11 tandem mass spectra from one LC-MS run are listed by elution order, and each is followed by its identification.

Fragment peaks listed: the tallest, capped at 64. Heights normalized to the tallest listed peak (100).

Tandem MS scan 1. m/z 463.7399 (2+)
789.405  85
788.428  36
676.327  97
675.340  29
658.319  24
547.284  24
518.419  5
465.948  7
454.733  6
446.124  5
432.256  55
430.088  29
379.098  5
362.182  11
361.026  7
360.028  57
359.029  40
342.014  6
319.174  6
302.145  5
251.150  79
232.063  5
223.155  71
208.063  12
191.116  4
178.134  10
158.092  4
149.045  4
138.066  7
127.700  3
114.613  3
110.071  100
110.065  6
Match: HLQ[Deamidated]DLSGR, 0.98
Measured neutral mass: 925.465 Da
What each peak is: 110.07 = imm(H), 158.09 = y1-17, 223.16 = a2, 251.15 = b2, 302.15 = y3-17, 319.17 = y3, 362.18 = b3-18, 432.26 = y4, 454.73 = prec-18^2+, 547.28 = y5, 658.32 = y6-18, 676.33 = y6, 789.41 = y7

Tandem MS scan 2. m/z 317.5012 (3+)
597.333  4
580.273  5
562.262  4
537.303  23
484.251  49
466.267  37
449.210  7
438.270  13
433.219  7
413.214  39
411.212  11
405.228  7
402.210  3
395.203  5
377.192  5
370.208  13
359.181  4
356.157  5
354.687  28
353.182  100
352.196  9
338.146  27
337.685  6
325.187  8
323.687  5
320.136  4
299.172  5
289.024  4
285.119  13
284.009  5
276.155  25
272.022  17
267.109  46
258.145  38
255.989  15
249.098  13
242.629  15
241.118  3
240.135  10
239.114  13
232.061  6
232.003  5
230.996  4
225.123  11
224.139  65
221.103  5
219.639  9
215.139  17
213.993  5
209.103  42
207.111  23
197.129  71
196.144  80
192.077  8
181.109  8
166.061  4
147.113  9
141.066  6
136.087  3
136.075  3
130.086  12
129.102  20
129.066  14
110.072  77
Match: [Gln->pyro-Glu]-QLEIAHEK, 0.90
Measured neutral mass: 949.482 Da
What each peak is: 110.07 = imm(H), 129.10 = y1-18, 130.09 = y1-17, 147.11 = y1, 197.13 = a2, 207.11 = y3^2+, 225.12 = b2, 242.63 = y4^2+, 258.15 = y2-18, 276.16 = y2, 299.17 = y5^2+, 320.14 = int. AHE-18, 338.15 = int. AHE, 354.69 = y6-18^2+, 395.20 = y3-18, 413.21 = y3, 484.25 = y4, 597.33 = y5

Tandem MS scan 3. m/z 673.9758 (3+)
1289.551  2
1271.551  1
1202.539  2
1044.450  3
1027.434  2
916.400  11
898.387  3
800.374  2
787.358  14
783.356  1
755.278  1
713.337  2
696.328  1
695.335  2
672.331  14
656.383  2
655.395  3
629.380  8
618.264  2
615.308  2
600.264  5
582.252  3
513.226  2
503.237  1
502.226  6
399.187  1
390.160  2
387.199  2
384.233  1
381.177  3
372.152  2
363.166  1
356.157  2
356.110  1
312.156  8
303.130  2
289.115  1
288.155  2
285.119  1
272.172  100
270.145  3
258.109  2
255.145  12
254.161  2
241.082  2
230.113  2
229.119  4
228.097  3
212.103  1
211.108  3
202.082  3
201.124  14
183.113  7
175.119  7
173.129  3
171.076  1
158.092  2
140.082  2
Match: Q[Deamidated]VTSNSLSGTQEDGLDDPR, 0.98
Measured neutral mass: 2018.906 Da
What each peak is: 158.09 = y1-17, 175.12 = y1, 201.12 = a2, 202.08 = int. SN, 211.11 = b2-18, 212.10 = int. TQ-18, 229.12 = b2, 230.11 = int. TQ, 254.16 = y2-18, 255.15 = y2-17, 258.11 = int. QE, 270.15 = int. VTS-18, 272.17 = y2, 285.12 = int. TSN-18, 288.16 = int. VTS, 289.12 = int. SNS, 303.13 = int. TSN, 312.16 = b3-18, 387.20 = y3, 390.16 = int. TSNS, 399.19 = b4-18, 502.23 = y4, 513.23 = b5-18, 600.26 = b6-18, 615.31 = y5, 672.33 = y6, 787.36 = y7, 800.37 = b8-18, 898.39 = y8-18, 916.40 = y8, 1027.43 = y9-17, 1044.45 = y9, 1202.54 = y11, 1271.55 = y12-18, 1289.55 = y12

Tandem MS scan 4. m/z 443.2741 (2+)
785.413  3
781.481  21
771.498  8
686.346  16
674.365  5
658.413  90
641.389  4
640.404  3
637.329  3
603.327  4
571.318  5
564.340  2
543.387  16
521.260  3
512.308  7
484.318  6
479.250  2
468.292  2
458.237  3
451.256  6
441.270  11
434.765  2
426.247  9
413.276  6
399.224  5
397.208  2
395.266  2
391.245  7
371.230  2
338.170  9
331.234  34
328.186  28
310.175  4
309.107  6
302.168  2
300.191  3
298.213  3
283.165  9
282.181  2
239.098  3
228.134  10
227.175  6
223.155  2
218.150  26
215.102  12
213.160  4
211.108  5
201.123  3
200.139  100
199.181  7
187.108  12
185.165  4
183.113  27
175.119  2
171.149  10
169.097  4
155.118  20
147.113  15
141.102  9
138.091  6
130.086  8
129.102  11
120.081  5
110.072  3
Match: NLN[Deamidated]VILAK, 0.99
Measured neutral mass: 884.534 Da
What each peak is: 129.10 = y1-18, 130.09 = y1-17, 147.11 = y1, 185.17 = int. VI-28, 187.11 = int. N[Deamidated]V-28, 199.18 = int. IL-28, 200.14 = a2, 201.12 = y2-17, 211.11 = b2-17, 213.16 = int. VI, 215.10 = int. N[Deamidated]V, 218.15 = y2, 227.18 = int. IL, 228.13 = b2, 298.21 = int. ILA, 328.19 = int. LN[Deamidated]V, 331.23 = y3, 434.77 = prec-17^2+, 441.27 = int. LN[Deamidated]VI, 543.39 = y5, 641.39 = y6-17, 658.41 = y6, 771.50 = y7

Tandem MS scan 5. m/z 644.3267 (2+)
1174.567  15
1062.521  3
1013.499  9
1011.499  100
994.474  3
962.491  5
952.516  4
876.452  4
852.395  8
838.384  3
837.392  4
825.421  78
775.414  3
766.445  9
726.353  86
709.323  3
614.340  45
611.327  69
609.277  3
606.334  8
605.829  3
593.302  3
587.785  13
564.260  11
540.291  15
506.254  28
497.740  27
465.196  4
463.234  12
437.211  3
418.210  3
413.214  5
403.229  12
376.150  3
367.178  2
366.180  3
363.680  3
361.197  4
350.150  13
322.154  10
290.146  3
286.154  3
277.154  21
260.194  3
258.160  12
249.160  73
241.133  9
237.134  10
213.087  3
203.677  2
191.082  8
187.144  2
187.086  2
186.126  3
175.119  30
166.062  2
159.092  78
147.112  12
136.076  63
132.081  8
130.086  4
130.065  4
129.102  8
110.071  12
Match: IYWVDAHLDR, 0.99
Measured neutral mass: 1286.639 Da
What each peak is: 110.07 = imm(H), 136.08 = imm(Y), 159.09 = imm(W), 175.12 = y1, 249.16 = a2, 258.16 = int. WV-28, 277.15 = b2, 286.15 = int. WV, 290.15 = y2, 322.15 = int. YW-28, 350.15 = int. YW, 363.68 = y6^2+, 403.23 = y3, 413.21 = y7^2+, 437.21 = int. DAHL, 463.23 = b3, 497.74 = y8-17^2+, 506.25 = y8^2+, 540.29 = y4, 587.79 = y9^2+, 611.33 = y5, 709.32 = y6-17, 726.35 = y6, 825.42 = y7, 994.47 = y8-17, 1011.50 = y8, 1174.57 = y9

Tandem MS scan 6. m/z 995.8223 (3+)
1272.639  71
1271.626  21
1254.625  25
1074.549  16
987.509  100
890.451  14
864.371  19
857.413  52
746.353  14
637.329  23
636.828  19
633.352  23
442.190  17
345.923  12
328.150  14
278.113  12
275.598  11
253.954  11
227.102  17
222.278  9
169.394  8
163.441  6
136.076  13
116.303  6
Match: NYGSPINPSEIVPETNPTSPAADGTQVTK isolated at M+1, 0.90
Measured neutral mass: 2984.445 Da (M+1 peak)
What each peak is: 136.08 = imm(Y), 227.10 = int. PE, 278.11 = b2, 328.15 = int. PET, 442.19 = int. PETN, 633.35 = y6, 636.83 = y13^2+, 637.33 = y13^2+ isotope, 746.35 = b7, 857.41 = y17^2+, 890.45 = y9, 987.51 = y10, 1074.55 = y11, 1254.63 = y13-18, 1271.63 = b12, 1272.64 = y13

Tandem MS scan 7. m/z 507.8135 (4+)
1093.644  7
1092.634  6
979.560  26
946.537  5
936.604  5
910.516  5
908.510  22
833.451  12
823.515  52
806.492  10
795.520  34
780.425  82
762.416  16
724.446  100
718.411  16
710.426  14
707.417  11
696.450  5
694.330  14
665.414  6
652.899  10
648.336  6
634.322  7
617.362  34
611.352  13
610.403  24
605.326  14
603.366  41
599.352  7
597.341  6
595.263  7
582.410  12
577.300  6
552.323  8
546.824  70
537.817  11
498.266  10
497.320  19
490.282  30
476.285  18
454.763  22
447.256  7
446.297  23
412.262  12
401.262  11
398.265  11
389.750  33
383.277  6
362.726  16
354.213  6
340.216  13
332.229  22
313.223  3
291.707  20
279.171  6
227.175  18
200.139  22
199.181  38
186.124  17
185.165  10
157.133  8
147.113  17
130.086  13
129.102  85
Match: LIRNLNVILAKYGLDGKK, 0.99
Measured neutral mass: 2027.225 Da
What each peak is: 129.10 = y1-18, 130.09 = y1-17, 147.11 = y1, 186.12 = int. GK, 199.18 = a2, 200.14 = int. AK, 227.18 = b2, 313.22 = int. LAK, 332.23 = y3, 354.21 = b6-17^2+, 362.73 = b6^2+, 383.28 = b3, 412.26 = b7^2+, 447.26 = y4, 454.76 = y8^2+, 476.29 = int. LAKY, 490.28 = y9^2+, 497.32 = b4, 537.82 = y10-18^2+, 546.82 = y10^2+, 582.41 = a5, 599.35 = y6-18, 603.37 = y11^2+, 610.40 = b5, 617.36 = y6, 652.90 = y12^2+, 696.45 = a6, 707.42 = b6-17, 724.45 = b6, 762.42 = y7-18, 780.43 = y7, 795.52 = a7, 806.49 = b7-17, 823.52 = b7, 936.60 = b8, 979.56 = y9, 1092.63 = y10, 1093.64 = y10 isotope

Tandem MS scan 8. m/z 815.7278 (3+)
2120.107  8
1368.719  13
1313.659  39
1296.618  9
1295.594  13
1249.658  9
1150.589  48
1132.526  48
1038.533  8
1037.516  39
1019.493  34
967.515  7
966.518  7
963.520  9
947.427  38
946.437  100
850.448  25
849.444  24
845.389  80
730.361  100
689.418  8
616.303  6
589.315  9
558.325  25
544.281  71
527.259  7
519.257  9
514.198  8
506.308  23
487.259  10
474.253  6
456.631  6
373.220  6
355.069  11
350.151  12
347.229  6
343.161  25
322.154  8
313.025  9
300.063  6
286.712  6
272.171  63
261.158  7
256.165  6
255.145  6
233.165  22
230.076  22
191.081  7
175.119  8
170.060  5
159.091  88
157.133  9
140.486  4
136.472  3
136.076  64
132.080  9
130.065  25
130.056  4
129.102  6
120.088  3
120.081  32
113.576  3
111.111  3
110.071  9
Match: AIALHPM[Oxidation]EGTIYWTDWGNTPR, 0.99
Measured neutral mass: 2444.162 Da
What each peak is: 110.07 = imm(H), 136.08 = imm(Y), 157.13 = a2, 159.09 = imm(W), 175.12 = y1, 255.15 = y2-17, 256.17 = b3, 272.17 = y2, 322.15 = int. YW-28, 350.15 = int. YW, 373.22 = y3, 487.26 = y4, 506.31 = b5, 519.26 = b10^2+, 527.26 = y5-17, 544.28 = y5, 730.36 = y6, 845.39 = y7, 946.44 = y8, 1019.49 = b10-18, 1037.52 = b10, 1132.53 = y9, 1150.59 = b11, 1249.66 = b12-64, 1295.59 = y10, 1313.66 = b12

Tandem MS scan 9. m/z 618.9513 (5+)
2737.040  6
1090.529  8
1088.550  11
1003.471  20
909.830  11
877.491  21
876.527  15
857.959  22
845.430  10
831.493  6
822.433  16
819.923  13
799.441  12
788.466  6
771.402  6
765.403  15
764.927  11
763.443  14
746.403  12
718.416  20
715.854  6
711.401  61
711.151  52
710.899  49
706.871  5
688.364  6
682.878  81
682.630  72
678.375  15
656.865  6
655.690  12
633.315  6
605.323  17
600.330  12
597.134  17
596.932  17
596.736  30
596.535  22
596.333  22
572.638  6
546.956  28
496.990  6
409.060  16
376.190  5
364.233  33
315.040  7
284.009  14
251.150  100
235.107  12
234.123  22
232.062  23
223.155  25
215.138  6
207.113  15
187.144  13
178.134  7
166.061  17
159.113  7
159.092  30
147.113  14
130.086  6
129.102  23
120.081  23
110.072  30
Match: LHLPPVRLAELHADLKIQERDELAWK, 0.90
Measured neutral mass: 3089.720 Da
What each peak is: 110.07 = imm(H), 129.10 = y1-18, 130.09 = y1-17, 147.11 = y1, 159.09 = imm(W), 223.16 = a2, 251.15 = b2, 364.23 = b3, 596.33 = y25^5+, 596.54 = y25^5+ isotope, 596.74 = y25^5+ 2nd isotope, 596.93 = y25^5+ 3rd isotope, 655.69 = y16^3+, 764.93 = y12^2+, 822.43 = y13^2+, 857.96 = y14^2+, 877.49 = y22^3+, 909.83 = y23^3+

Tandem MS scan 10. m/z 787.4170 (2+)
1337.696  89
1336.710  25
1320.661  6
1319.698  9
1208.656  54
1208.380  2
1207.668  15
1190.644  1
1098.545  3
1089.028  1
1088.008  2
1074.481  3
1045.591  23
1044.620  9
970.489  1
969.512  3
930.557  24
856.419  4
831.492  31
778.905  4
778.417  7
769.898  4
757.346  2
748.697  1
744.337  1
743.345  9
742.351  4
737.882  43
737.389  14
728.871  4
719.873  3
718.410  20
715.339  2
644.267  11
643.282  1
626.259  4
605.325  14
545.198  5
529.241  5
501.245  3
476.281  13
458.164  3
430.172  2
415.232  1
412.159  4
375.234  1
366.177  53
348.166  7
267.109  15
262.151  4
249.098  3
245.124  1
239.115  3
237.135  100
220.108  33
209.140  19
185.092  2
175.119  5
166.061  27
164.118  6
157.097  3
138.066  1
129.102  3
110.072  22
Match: VHEYN[Deamidated]VLLETLSR, 0.99
Measured neutral mass: 1572.819 Da
What each peak is: 110.07 = imm(H), 175.12 = y1, 209.14 = a2, 237.14 = b2, 239.12 = int. HE-28, 245.12 = y2-17, 249.10 = int. HE-18, 262.15 = y2, 267.11 = int. HE, 348.17 = b3-18, 366.18 = b3, 375.23 = y3, 412.16 = int. HEY-18, 430.17 = int. HEY, 476.28 = y4, 501.25 = a4, 529.24 = b4, 545.20 = int. HEYN[Deamidated], 605.33 = y5, 626.26 = b5-18, 644.27 = b5, 715.34 = a6, 718.41 = y6, 728.87 = y12-18^2+, 737.88 = y12^2+, 743.35 = b6, 778.42 = prec-18^2+, 778.91 = prec-17^2+, 831.49 = y7, 856.42 = b7, 930.56 = y8, 969.51 = b8, 1045.59 = y9, 1098.55 = b9, 1190.64 = y10-18, 1208.66 = y10, 1319.70 = y11-18, 1320.66 = y11-17, 1337.70 = y11

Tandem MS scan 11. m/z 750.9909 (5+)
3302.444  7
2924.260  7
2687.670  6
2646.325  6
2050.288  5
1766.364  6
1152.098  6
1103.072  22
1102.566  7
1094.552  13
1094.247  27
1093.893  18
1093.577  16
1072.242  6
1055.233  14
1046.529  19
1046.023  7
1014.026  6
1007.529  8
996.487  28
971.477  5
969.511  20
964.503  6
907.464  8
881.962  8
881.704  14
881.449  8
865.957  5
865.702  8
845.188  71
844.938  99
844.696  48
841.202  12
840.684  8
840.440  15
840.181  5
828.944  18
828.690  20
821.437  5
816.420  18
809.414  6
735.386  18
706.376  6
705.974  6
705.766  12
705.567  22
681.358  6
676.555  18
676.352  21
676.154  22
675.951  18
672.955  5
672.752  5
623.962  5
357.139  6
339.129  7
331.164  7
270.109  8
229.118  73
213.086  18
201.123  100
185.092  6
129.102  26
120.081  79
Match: DLFPDGSISSSTKLVLVNM[Oxidation]VYFKGQWDREFKK, 0.90
Measured neutral mass: 3749.918 Da
What each peak is: 120.08 = imm(F), 129.10 = y1-18, 201.12 = a2, 229.12 = b2, 270.11 = int. PDG, 357.14 = int. PDGS, 675.95 = y29^5+, 676.15 = y29^5+ isotope, 676.35 = y29^5+ 2nd isotope, 676.56 = y29^5+ 3rd isotope, 735.39 = y17^3+, 816.42 = y12^2+, 865.96 = y13^2+, 969.51 = y24^3+, 996.49 = y15^2+, 1014.03 = y16-64^2+, 1046.02 = y16^2+, 1055.23 = y27^3+, 1093.58 = y28^3+, 1102.57 = y17^2+, 1152.10 = y18^2+

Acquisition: This one is from Homo sapiens. Proteolysis: trypsin. Fragmentation = HCD.